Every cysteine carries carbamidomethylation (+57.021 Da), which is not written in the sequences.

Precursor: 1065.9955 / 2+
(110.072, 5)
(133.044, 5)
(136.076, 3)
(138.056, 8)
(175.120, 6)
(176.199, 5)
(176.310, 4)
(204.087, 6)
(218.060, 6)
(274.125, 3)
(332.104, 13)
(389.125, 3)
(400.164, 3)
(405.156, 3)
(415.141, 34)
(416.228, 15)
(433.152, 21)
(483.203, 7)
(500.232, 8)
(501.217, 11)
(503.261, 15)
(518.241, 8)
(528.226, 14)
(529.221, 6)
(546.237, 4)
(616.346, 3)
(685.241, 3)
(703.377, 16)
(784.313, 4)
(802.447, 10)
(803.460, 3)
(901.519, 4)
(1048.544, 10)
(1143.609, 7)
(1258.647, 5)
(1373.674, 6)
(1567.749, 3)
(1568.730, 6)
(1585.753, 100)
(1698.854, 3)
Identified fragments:
* 175.120 = y1 +R
* 416.228 = y4 +PGS
* 503.261 = y5 +S
* 616.346 = y6 +L
* 703.377 = y7 +S
* 802.447 = y8 +V
* 901.519 = y9 +V
* 1143.609 = y11 +NQ
* 1258.647 = y12 +D
* 1373.674 = y13 +D
* 1585.753 = y15 +PD
* 1698.854 = y16 +I
* 218.060 = b2 +CG
* 332.104 = b3 +N
* 433.152 = b4 +T
* 546.237 = b5 +I
* 1567.749 = y15-H2O
* 1568.730 = y15-NH3
* 415.141 = b4-H2O
* 528.226 = b5-H2O
* 133.044 = a1
* 405.156 = a4
* 518.241 = a5
* 685.241 = int PDDDNQ
Match: CGNTIPDDDNQVVSLSPGSR
Estimated probability: 0.99
Chemical formula: C85H139N27O35S | Monoisotopic mass: 2129.9648 Da | Precursor mass error: +5.5 ppm | Organism: Homo sapiens

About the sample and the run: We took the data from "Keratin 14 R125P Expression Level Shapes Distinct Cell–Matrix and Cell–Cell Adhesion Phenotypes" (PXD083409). Species sampled: Homo sapiens. The study asks how the expression level of the dominant keratin 14 R125P mutation, which causes epidermolysis bullosa simplex, reshapes the adhesome and matrisome. Integrin adhesion complexes were isolated from isogenic human keratinocyte lines expressing defined ratios of wild-type and mutant K14 and quantified by label-free spectral-count proteomics. Peptides were produced with trypsin as the protease. Instrument = Q Exactive HF.